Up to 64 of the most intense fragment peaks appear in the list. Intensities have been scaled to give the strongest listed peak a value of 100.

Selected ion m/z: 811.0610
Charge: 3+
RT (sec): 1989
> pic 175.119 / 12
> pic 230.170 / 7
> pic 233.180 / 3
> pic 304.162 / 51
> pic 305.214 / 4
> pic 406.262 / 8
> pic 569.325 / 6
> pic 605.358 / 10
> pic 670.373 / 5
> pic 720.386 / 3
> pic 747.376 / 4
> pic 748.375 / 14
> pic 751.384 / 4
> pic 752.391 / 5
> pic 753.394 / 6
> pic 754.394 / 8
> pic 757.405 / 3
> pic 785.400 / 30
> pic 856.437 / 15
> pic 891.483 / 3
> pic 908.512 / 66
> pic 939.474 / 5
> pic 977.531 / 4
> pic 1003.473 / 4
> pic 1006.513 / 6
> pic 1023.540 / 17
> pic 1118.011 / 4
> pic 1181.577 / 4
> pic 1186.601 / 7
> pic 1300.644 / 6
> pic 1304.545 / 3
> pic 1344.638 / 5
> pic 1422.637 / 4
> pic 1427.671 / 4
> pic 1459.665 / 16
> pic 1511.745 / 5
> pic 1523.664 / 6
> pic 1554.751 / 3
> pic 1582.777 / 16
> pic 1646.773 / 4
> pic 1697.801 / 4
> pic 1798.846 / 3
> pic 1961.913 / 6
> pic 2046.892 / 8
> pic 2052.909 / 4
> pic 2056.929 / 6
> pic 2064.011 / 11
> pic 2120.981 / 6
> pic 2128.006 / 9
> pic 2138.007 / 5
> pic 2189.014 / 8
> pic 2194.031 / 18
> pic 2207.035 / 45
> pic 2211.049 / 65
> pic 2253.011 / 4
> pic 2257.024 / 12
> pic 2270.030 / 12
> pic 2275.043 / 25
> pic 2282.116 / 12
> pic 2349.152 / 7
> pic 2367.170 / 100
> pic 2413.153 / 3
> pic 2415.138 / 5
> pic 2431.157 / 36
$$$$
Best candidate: (tmtpro)-TYTDAM(ox)QNYN(deam)GK(tmtpro)DER - 99%
Molecular formula: C90[13C]14H161N23[15N]4O37S
Monoisotopic mass: 2430.1618 Da
Bond coverage: 12 of 14
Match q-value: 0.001
Source protein: Tetraspanin (Tspan7, A0A9K3Y7X8)
Organism: Rattus norvegicus
Measured neutral mass: 2430.161 Da
Residues the ladder does not order: G11-D13
Matched peaks:
m/z 175.119: y1+
m/z 304.162: y2+
m/z 305.214: cleaved tag
m/z 406.262: b1+
m/z 569.325: b2+
m/z 605.358: N(deam)GK(tmtpro) internal
m/z 670.373: b3+
m/z 720.386: N(deam)GK(tmtpro)D internal
m/z 757.405: a4+
m/z 785.400: b4+
m/z 856.437: b5+
m/z 891.483: y5-NH3+
m/z 908.512: y5+
m/z 939.474: b6-CH4SO+
m/z 1003.473: b6+
m/z 1006.513: y6-NH3+
m/z 1023.540: y6+
m/z 1181.577: b8-CH4SO+
m/z 1186.601: y7+
m/z 1300.644: y8+
m/z 1344.638: b9-CH4SO+
m/z 1459.665: b10-CH4SO+
m/z 1511.745: y10-CH4SO+
m/z 1523.664: b10+
m/z 1582.777: y11-CH4SO+
m/z 1646.773: y11+
m/z 1697.801: y12-CH4SO+
m/z 1798.846: y13-CH4SO+
m/z 1961.913: y14-CH4SO+
m/z 2064.011: b13-CH4SO+
m/z 2128.006: b13+
m/z 2431.157: parent+

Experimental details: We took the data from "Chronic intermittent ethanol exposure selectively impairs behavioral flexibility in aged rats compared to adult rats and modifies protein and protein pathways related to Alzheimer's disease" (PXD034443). Source organism: Rattus norvegicus. The sample: material: hippocampus; time: young adult (8 weeks old at start); tmt mix: ethanol gavage and water gavage rats; fraction: 15. Proteins were proteolysed with trypsin. The measurements were made on Q Exactive HF.